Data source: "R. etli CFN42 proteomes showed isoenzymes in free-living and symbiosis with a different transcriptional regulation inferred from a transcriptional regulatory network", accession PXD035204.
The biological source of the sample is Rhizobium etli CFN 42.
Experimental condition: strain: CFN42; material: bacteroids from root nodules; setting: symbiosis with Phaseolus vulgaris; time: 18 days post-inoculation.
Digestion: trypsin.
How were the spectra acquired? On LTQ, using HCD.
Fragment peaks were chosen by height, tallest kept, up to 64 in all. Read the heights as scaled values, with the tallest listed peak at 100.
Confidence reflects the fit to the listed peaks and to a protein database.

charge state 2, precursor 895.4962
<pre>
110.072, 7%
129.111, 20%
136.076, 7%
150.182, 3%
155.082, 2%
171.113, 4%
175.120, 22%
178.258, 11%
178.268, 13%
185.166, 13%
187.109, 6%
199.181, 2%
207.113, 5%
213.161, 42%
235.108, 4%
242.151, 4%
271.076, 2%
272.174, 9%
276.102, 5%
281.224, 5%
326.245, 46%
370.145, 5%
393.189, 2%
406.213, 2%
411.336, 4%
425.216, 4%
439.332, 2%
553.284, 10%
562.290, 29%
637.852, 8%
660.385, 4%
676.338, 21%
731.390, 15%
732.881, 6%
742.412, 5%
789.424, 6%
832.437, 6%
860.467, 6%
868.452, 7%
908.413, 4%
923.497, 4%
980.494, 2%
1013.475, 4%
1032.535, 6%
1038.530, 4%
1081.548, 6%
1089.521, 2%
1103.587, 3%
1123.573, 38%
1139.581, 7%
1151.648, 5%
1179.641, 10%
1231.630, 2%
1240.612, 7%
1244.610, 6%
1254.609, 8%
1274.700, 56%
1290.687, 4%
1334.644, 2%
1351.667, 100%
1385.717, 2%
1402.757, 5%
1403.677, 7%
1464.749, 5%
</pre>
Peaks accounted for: 175.12 -> y1 +R; 731.39 -> y7; 832.44 -> y8 +T; 1123.57 -> y11 +PGH; 562.29 -> y11^2+; 1254.61 -> y12 +M; 1351.67 -> y13 +P; 676.34 -> y13^2+; 1464.75 -> y14 +L; 732.88 -> y14^2+; 789.42 -> y15^2+ +L; 213.16 -> b2 +IV; 326.25 -> b3 +L; 439.33 -> b4 +L; 553.28 -> y11-H2O^2+; 1334.64 -> y13-NH3; 185.17 -> a2; 411.34 -> a4; 155.08 -> internal-PG; 171.11 -> internal-VA; 393.19 -> internal-PGHT; 110.07 -> imm(H)
Interpretation: IVLLPMPGHTPGMTVAR - firm, 99%
Calculated mass: 1788.9743 Da
Precursor error: +2.0 ppm
Share of listed intensity explained: 58%
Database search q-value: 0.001
Source protein: quorum-quenching N-acyl-homoserine lactonase (RHE_PD00028, Q8KKV8)
Position in protein: 163-179
Species: Rhizobium etli
Measured neutral mass: 1788.978 Da
Order not fixed by the main ion series: I1-V2, P7-H9, P11-A16